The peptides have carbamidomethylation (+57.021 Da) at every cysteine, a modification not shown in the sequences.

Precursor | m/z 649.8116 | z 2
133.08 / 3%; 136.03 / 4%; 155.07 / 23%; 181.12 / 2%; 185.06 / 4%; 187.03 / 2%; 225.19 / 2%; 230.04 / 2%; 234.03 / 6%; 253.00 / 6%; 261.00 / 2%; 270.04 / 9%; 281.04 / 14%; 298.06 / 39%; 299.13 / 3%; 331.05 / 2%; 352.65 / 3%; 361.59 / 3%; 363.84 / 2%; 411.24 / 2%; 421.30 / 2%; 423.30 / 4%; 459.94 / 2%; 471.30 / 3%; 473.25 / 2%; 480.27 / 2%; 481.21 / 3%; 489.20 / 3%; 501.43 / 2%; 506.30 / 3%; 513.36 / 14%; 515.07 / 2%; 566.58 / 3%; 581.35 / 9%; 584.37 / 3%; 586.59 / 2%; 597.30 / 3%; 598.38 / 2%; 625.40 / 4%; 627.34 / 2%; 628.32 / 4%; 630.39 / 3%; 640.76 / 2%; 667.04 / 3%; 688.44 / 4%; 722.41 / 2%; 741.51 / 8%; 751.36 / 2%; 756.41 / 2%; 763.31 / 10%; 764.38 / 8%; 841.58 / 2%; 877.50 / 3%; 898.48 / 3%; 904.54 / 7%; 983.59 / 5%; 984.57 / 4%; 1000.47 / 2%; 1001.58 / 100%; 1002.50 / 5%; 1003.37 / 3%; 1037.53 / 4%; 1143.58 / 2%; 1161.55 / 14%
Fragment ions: y(1)+ at 185.06, y(4)+ at 513.36, y(5)+ at 628.32, y(6)+ at 741.51, y(7)+ at 904.54, y(8)+ at 1001.58, y(9)+ at 1161.55, y(9)++ at 581.35, b(2)+ at 298.06, b(8)+ at 1000.47, y(8)-H2O+ at 983.59, y(9)-H2O+ at 1143.58, a(2)+ at 270.04, b(2)-NH3+ or y(2)-H2O+ at 281.04, imm. Y at 136.03, y(8)+ isotope at 1002.50
Peptide candidates:
1) HCPYLDTINR(+10.01) [very high, 99%]
Chemical formula: C49[13C]6H85N13[15N]4O17S; Error: -2.0 ppm; Intensity explained: 59%; Species: Homo sapiens

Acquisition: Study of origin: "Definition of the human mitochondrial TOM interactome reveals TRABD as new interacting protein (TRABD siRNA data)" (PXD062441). In terms of species, the sample is from Homo sapiens. The study maps the human mitochondrial TOM complex interactome and identifies TRABD as a new interactor. In this dataset, HEK293 cells were treated with TRABD siRNA or non-targeting siRNA, SILAC labelled, and lysates were mixed to measure the effect of TRABD knockdown on the cellular proteome, in four biological replicates with a label switch. Sample details: strain: HEK293 Flp-In T-REx; material: whole cell lysate; medium: SILAC DMEM high glucose with 10% dialyzed FBS; time: 72 h after siRNA transfection; silac mix: TRABD siRNA versus non-targeting siRNA. Protease used: trypsin. How were the spectra acquired? On Orbitrap Ascend, using HCD. Fragment masses are of low resolution, good to about 0.5 m/z.